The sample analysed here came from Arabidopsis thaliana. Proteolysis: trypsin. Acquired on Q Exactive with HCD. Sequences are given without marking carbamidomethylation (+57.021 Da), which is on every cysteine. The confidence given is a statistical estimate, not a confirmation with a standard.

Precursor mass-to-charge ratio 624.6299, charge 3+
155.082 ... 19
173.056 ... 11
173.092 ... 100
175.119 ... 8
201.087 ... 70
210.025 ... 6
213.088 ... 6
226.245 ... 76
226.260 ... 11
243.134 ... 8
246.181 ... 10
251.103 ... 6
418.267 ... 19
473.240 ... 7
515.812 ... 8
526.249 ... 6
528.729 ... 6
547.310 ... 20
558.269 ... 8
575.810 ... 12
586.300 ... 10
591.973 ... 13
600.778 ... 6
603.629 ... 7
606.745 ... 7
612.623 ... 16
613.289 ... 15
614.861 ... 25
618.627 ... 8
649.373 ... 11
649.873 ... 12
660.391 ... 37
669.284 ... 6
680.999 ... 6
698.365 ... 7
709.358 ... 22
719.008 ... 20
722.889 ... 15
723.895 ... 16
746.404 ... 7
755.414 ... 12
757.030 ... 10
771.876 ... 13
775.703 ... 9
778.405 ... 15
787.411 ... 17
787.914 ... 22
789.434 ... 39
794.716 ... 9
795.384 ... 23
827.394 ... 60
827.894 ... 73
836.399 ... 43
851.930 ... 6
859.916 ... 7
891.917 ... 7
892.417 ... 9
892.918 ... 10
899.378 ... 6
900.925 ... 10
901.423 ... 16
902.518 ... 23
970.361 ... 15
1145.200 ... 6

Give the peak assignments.
246.181 y2; 418.267 y4; 547.310 y5; 660.391 y6; 789.434 y7; 902.518 y8; 515.812 y9++; 614.861 y11++; 698.365 y12++; 771.876 y13++; 836.399 y14++; 900.925 y15++; 201.087 b2; 970.361 b8; 606.745 b10++; 649.373 y12-H3PO4++; 722.889 y13-H3PO4++; 787.411 y14-H3PO4++; 827.394 y14-H2O++; 827.894 y14-NH3++; 851.930 y15-H3PO4++; 891.917 y15-H2O++; 892.417 y15-NH3++; 173.092 a2; 591.973 prec-H3PO4+++; 618.627 prec-H2O+++; 243.134 IE internal; 649.873 y12-H3PO4++ 13C; 787.914 y14-H3PO4++ 13C; 892.918 y15-NH3++ 13C; 901.423 y15++ 13C

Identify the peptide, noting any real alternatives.
AEEM[+15.9949]S[+79.9663]PTKIEIETAVK, 0.99